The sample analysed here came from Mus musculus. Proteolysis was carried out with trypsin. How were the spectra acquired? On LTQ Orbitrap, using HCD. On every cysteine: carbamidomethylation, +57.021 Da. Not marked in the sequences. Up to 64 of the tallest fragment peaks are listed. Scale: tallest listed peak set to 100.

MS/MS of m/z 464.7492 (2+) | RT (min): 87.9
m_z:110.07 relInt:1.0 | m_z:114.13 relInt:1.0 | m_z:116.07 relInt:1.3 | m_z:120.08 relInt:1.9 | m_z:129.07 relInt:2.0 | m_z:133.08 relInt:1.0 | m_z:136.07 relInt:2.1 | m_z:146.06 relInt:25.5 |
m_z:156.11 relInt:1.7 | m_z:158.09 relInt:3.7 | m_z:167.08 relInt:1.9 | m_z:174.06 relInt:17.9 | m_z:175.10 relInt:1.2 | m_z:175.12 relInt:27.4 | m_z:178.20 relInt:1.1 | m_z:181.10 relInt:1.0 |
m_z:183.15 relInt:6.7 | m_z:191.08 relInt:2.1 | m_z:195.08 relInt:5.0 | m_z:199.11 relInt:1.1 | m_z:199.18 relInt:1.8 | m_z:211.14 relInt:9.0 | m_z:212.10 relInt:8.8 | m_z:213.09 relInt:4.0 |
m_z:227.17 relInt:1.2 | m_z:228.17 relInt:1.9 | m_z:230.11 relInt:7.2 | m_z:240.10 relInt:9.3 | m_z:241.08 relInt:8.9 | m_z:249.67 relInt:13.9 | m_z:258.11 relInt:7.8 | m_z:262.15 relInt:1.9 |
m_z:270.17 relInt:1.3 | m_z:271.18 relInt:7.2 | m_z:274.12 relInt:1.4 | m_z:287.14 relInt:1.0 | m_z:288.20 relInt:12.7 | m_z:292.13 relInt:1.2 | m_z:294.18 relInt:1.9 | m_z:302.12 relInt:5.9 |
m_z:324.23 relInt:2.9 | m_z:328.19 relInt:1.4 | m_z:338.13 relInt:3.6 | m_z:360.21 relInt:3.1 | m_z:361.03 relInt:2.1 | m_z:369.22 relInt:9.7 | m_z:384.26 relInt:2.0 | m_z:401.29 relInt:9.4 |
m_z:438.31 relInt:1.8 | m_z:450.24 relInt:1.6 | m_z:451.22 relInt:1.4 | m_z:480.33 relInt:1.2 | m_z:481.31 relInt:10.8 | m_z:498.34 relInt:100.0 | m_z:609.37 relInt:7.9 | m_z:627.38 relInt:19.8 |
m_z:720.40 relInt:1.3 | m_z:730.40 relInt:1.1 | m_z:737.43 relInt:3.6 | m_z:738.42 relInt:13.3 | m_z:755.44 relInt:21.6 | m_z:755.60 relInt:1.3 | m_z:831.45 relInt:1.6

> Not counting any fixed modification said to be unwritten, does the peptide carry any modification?
Modified: yes (acetylation on the N-terminus).

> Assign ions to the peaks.
175.12 y1 +R, 288.20 y2 +L, 401.29 y3 +L, 498.34 y4 +P, 249.67 y4(2+), 627.38 y5 +E, 755.44 y6 +Q, 174.06 b1 +[+42.0106]-M, 302.12 b2 +Q, 158.09 y1-NH3, 271.18 y2-NH3, 384.26 y3-NH3, 480.33 y4-H2O, 481.31 y4-NH3, 609.37 y5-H2O, 737.43 y6-H2O, 738.42 y6-NH3, 369.22 y6-H2O(2+), 146.06 a1, 274.12 a2, 183.15 internal-PL-CO, 199.18 internal-LL-CO, 211.14 internal-PL, 227.17 internal-LL, 230.11 internal-QE-CO, 240.10 internal-QE-H2O, 258.11 internal-QE, 324.23 internal-PLL

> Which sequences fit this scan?
* [+42.0106]-MQEPLLR | 0.99